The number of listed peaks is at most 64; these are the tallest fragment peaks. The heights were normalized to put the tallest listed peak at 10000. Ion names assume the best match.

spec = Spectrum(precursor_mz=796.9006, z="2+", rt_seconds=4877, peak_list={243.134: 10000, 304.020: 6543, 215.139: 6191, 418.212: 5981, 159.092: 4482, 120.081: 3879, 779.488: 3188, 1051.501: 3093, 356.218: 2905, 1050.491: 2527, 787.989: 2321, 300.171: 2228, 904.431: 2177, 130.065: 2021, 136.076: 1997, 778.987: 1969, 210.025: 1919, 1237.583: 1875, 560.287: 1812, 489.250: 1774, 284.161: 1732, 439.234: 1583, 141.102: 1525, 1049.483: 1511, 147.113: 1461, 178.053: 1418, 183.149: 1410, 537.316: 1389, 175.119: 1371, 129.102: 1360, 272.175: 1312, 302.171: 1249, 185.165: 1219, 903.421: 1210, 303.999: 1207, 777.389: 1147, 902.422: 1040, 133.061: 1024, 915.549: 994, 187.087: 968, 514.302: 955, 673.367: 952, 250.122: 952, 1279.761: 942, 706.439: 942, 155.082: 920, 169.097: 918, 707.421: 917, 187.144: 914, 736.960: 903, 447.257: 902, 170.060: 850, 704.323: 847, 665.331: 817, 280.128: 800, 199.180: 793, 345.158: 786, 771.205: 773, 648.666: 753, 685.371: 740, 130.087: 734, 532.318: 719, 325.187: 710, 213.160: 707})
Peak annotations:
- 120.081: imm F
- 129.102: y1-H2O
- 130.087: y1-NH3
- 141.102: AP-CO internal
- 147.113: y1
- 159.092: imm W
- 169.097: AP internal
- 215.139: a2
- 243.134: b2
- 250.122: y2
- 272.175: LW-CO internal
- 300.171: LW internal
- 345.158: CQL internal
- 356.218: b3
- 418.212: y4
- 489.250: y5
- 560.287: y6
- 673.367: y7
- 902.422: b7-H2O
- 904.431: y9
- 1051.501: y10
- 1237.583: y11
Hits: {"LELWFCQLAAPACK": 0.99}
Chemical formula: C74H113N17O18S2; Mass error: -1.5 ppm; Share of listed intensity explained: 50%; Bond coverage: 10 of 13; Protein match: NACHT, LRR and PYD domains-containing protein 13 (NLRP13, Q86W25); Residues: 872-885; Species: Homo sapiens; Order not fixed by the main ion series: L1-E2, C6-Q7, P11-A12

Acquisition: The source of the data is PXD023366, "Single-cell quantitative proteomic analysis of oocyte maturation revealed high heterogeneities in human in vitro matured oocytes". The sample was obtained from Homo sapiens. The sample: material: oocyte (single cell); time: germinal vesicle stage; treatment: none (immature). The digesting enzyme was trypsin. Tandem mass spectra were obtained on Q Exactive HF by means of HCD fragmentation.